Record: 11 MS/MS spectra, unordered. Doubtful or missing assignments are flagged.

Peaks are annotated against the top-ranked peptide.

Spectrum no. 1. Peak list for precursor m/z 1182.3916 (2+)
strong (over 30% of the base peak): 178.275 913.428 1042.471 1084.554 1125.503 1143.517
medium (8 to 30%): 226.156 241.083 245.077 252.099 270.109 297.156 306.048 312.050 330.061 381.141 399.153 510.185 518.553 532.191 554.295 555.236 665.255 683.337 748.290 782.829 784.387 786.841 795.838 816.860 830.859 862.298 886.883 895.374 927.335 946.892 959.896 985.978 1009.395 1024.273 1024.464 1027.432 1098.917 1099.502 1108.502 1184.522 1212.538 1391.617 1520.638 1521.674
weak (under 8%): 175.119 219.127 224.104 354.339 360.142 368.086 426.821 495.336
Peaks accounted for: 226.156 (b2+); 245.077 (y2-H2O+); 297.156 (internal PAQ); 360.142 (internal EET); 368.086 (internal ES[Phospho]A); 532.191 (y5-H3PO4+); 554.295 (b5+); 555.236 (internal PAQEE); 683.337 (b6+); 784.387 (b7+); 913.428 (b8+); 1024.464 (b9-H2O+); 1042.471 (b9+); 1125.503 (b10-H2O+); 1143.517 (b10+); 1212.538 (b11-H3PO4+)
Best hit: KPAQEETEETS[Phospho]S[Phospho]QES[Phospho]AEED, 0.85; or KPAQEETEET[Phospho]SS[Phospho]QES[Phospho]AEED, 0.10
The doubt is over which residue is modified.

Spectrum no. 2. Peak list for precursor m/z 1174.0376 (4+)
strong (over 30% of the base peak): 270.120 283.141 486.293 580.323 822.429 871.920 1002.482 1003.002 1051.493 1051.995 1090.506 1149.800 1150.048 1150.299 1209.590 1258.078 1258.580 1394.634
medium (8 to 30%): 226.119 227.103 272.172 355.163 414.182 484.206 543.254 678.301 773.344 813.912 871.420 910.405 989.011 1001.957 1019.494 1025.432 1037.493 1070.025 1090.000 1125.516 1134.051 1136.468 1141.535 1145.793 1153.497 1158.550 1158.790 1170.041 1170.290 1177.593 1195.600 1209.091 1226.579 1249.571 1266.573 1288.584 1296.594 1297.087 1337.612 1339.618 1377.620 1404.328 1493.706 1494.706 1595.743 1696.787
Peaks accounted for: no assignments
Best hit: unidentified

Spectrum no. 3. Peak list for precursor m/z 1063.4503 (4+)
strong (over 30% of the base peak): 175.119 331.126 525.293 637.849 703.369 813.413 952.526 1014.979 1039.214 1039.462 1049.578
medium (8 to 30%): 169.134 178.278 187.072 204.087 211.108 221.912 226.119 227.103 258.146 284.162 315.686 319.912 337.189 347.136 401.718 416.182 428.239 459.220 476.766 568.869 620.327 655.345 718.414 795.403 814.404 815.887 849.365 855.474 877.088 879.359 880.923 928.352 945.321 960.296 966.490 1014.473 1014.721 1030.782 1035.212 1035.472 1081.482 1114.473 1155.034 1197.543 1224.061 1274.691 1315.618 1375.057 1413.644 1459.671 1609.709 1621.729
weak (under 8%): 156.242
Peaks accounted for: no assignments
Best hit: no peptide assigned

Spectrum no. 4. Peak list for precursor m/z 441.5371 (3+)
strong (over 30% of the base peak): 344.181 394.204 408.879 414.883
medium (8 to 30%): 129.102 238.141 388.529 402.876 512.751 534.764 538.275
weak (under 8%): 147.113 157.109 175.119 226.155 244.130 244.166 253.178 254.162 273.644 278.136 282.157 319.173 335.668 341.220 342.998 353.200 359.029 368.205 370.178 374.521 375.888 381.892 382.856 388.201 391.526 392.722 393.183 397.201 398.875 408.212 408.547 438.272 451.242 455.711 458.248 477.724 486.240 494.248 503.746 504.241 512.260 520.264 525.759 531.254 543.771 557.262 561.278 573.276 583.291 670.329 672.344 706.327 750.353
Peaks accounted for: 157.109 (y1-H2O+); 175.119 (y1+); 238.141 (y4++); 254.162 (b2+); 319.173 (y3+); 335.668 (y6-NH3++); 344.181 (y6++); 368.205 (b3+); 408.879 (p-H3PO4+++); 451.242 (b4-H2O+); 458.248 (y4-NH3+); 486.240 (y9-H3PO4++); 525.759 (b10-H3PO4++); 534.764 (y10-H3PO4++); 538.275 (b5-H3PO4+); 573.276 (y5-NH3+); 670.329 (y6-NH3+); 750.353 (b7-H3PO4+)
Best hit: RPNTS[Phospho]PDRGSR, 0.85; or RPNT[Phospho]SPDRGSR, 0.10
The doubt is over which residue is modified.

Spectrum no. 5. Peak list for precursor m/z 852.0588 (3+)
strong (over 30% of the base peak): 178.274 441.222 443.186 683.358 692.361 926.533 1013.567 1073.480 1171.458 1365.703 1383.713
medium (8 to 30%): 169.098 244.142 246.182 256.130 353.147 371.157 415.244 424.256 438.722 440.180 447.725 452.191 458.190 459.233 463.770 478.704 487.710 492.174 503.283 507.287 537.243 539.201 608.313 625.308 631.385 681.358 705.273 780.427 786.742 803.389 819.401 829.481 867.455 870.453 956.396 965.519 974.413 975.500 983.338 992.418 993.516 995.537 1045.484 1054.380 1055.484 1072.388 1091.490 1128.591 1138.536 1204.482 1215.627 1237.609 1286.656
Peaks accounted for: 169.098 (internal PA); 244.142 (b2+); 246.182 (y2+); 256.130 (internal PAS); 371.157 (internal PASD); 415.244 (y7++); 424.256 (internal PPTK); 441.222 (b4-H3PO4+); 452.191 (b8-H3PO4++); 458.190 (internal PASDS); 463.770 (y8++); 487.710 (b9-H3PO4++); 492.174 (b8-H2O++); 503.283 (y4+); 507.287 (y9++); 537.243 (b10-H3PO4++); 539.201 (b4+); 608.313 (y11++); 631.385 (y5+); 681.358 (internal PPTKQE); 683.358 (y13-H2O++); 692.361 (y13++); 705.273 (b6-H3PO4+); 819.401 (p-H3PO4+++); 829.481 (y7+); 867.455 (y17-H2O++); 926.533 (y8+); 974.413 (b9-H3PO4+); 983.338 (b8-H2O+); 1013.567 (y9+); 1054.380 (b9-H2O+); 1072.388 (b9+); 1073.480 (b10-H3PO4+); 1128.591 (y10+); 1171.458 (b10+); 1215.627 (y11+); 1286.656 (y12+); 1365.703 (y13-H2O+); 1383.713 (y13+)
Best hit: RSS[Phospho]QPS[Phospho]PTAVPASDSPPTKQEVK, 0.65; or RS[Phospho]SQPS[Phospho]PTAVPASDSPPTKQEVK, 0.15; or RSS[Phospho]QPSPT[Phospho]AVPASDSPPTKQEVK, 0.10
The doubt is over which residue is modified.

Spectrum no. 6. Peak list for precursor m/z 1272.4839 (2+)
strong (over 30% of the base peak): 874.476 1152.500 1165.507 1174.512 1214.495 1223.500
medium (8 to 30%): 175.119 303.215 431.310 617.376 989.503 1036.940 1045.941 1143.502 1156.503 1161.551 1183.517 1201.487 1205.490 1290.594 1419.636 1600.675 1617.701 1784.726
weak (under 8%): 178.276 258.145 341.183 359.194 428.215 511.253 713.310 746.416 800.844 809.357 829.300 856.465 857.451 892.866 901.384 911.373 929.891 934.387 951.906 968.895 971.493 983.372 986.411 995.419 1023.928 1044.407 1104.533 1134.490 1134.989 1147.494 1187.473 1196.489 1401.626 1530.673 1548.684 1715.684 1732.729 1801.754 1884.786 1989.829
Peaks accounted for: 175.119 (y1+); 258.145 (b3+); 303.215 (y2+); 341.183 (b4-H2O+); 359.194 (b4+); 428.215 (b5-H3PO4+); 431.310 (y3+); 617.376 (y5+); 746.416 (y6+); 809.357 (y14-H3PO4++); 829.300 (b8+); 856.465 (y7-H2O+); 857.451 (y7-NH3+); 874.476 (y7+); 971.493 (y8-H2O+); 989.503 (y8+); 1044.407 (y18-H3PO4++); 1104.533 (y9+); 1161.551 (y10+); 1223.500 (p-H3PO4++); 1290.594 (y11+); 1401.626 (y12-H2O+); 1419.636 (y12+); 1530.673 (y13-H2O+); 1548.684 (y13+); 1617.701 (y14-H3PO4+); 1715.684 (y14+); 1732.729 (y15-H3PO4+)
Best hit: TGVTS[Phospho]TSDS[Phospho]EEEGDDQEGEKKR, 0.65; or TGVTSTS[Phospho]DS[Phospho]EEEGDDQEGEKKR, 0.15; or TGVTST[Phospho]SDS[Phospho]EEEGDDQEGEKKR, 0.15
The doubt is over which residue is modified.

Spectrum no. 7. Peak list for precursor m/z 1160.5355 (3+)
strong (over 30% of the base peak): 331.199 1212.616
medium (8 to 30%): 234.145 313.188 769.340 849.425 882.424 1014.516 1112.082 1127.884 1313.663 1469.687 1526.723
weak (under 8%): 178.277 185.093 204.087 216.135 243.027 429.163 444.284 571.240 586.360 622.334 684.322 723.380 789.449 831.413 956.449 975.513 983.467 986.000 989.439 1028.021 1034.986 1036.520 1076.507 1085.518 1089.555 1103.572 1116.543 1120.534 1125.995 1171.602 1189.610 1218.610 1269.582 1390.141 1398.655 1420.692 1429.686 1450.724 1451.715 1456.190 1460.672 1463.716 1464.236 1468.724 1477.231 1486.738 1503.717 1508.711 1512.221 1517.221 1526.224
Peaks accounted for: no assignments
Best hit: not identified

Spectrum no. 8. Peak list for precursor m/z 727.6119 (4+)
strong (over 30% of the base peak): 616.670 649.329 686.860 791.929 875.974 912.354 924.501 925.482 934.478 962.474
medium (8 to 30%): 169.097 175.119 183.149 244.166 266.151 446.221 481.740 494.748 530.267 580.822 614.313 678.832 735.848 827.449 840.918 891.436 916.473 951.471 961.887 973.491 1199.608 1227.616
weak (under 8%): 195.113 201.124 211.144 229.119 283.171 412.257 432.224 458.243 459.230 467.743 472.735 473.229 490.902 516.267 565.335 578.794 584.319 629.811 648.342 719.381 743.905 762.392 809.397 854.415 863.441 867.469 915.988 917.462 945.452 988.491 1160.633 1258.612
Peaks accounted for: no assignments
Best hit: none found

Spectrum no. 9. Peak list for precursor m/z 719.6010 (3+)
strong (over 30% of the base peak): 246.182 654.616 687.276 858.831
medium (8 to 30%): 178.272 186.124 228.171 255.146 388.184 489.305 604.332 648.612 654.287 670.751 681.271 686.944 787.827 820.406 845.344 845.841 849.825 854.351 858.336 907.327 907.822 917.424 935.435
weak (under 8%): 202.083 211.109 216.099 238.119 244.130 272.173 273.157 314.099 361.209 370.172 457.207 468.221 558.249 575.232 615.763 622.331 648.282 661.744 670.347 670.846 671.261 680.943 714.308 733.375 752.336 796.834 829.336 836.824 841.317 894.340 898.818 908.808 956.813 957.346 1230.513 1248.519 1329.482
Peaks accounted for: 228.171 (y2-H2O+); 246.182 (y2+); 255.146 (b3-H2O+); 273.157 (b3+); 361.209 (y3+); 370.172 (b4-NH3+); 468.221 (y8++); 489.305 (y4+); 604.332 (y5+); 686.944 (p-H3PO4+++); 687.276 (p-H3PO4+++ iso1); 733.375 (y6+); 820.406 (y7+); 836.824 (y14-H3PO4++); 907.327 (b16-H3PO4++); 917.424 (y8-H2O+); 935.435 (y8+); 1248.519 (y11-H3PO4+); 1329.482 (y11-NH3+)
Best hit: SGKNS[Phospho]QEDS[Phospho]EDSEDKDVK, 0.40; or S[Phospho]GKNSQEDS[Phospho]EDSEDKDVK, 0.40; or S[Phospho]GKNS[Phospho]QEDSEDSEDKDVK, 0.20
The doubt is over which residue is modified.

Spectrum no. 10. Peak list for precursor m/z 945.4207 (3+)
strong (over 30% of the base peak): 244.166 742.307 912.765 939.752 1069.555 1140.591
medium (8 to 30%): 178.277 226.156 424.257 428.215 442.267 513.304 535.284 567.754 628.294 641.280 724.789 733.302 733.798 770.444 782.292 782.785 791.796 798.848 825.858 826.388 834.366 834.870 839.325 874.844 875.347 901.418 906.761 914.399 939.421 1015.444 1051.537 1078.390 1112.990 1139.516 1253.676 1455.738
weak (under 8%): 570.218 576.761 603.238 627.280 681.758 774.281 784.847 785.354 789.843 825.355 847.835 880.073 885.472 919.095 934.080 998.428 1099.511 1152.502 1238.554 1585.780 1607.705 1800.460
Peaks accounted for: 226.156 (y2-H2O+); 244.166 (y2+); 424.257 (y4-H2O+); 428.215 (internal PSDK); 442.267 (y4+); 513.304 (y5+); 535.284 (y10++); 576.761 (b11-H3PO4++); 628.294 (internal PSDKEA); 681.758 (b12-NH3++); 742.307 (b14-H3PO4++); 770.444 (y7+); 782.292 (b14-H2O++); 782.785 (b14-NH3++); 785.354 (b8-H3PO4+); 798.848 (b15-H3PO4++); 834.366 (b16-H3PO4++); 834.870 (b16-H3PO4++ iso1); 839.325 (b15-NH3++); 847.835 (b15++); 874.844 (b16-NH3++); 875.347 (b16-NH3++ iso1); 885.472 (y8+); 912.765 (p-H3PO4+++); 914.399 (b9-H3PO4+); 939.421 (p-H2O+++); 939.752 (p-NH3+++); 1015.444 (b10-H3PO4+); 1051.537 (y10-H2O+); 1069.555 (y10+); 1140.591 (y11+); 1152.502 (b11-H3PO4+); 1253.676 (y12+); 1455.738 (y14+)
Best hit: QRGSETGS[Phospho]ETHESDLAPSDKEAPTPK, 0.65; or QRGS[Phospho]ETGSETHESDLAPSDKEAPTPK, 0.20; or QRGSET[Phospho]GSETHESDLAPSDKEAPTPK, 0.10; or QRGSETGSET[Phospho]HESDLAPSDKEAPTPK, 0.05
The doubt is over which residue is modified.

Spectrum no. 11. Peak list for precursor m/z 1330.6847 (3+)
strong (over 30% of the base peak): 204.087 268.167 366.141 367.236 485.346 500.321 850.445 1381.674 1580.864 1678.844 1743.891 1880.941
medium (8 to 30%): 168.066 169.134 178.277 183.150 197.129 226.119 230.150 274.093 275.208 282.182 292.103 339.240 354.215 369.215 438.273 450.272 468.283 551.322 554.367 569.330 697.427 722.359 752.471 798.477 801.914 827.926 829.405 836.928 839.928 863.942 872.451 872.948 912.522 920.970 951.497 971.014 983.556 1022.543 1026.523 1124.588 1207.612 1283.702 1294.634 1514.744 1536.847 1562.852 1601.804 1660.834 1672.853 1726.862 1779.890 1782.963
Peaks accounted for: 169.134 (internal PV-CO); 197.129 (internal PV); 230.150 (b2+); 268.167 (internal APV); 275.208 (y2+); 282.182 (internal PLA); 339.240 (internal KPL); 367.236 (internal PVAV); 369.215 (internal PLAS); 468.283 (internal PLASV); 485.346 (y4+); 554.367 (y5-H3PO4+); 569.330 (internal PLASVT); 697.427 (b7+); 752.471 (y7-H3PO4+); 798.477 (b8+); 827.926 (b17-H2O++); 836.928 (b17++); 839.928 (y16++); 850.445 (y7+); 863.942 (b18-NH3++); 872.451 (b18++); 872.948 (b18++ iso1); 912.522 (b9+); 920.970 (b19++); 951.497 (y8+); 983.556 (b10+); 1207.612 (y11+); 1283.702 (y13-H3PO4+); 1294.634 (y12+); 1381.674 (y13+); 1580.864 (y16-H3PO4+); 1601.804 (b16+); 1660.834 (y16-H2O+); 1672.853 (b17+); 1678.844 (y16+); 1726.862 (b18-NH3+); 1743.891 (b18+); 1779.890 (y17+); 1782.963 (y18-H3PO4+); 1880.941 (y18+)
Best hit: TKPLASVTNANTSSTQAAPVAVTTPTVSSGQATPTS[Phospho]PIKK, 0.98

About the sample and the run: Species in the dataset: Saccharomyces cerevisiae and Homo sapiens. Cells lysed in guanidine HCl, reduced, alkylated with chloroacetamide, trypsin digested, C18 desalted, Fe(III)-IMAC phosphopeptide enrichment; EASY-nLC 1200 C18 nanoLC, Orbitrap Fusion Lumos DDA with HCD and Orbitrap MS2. Analysis was carried out on Orbitrap Fusion Lumos.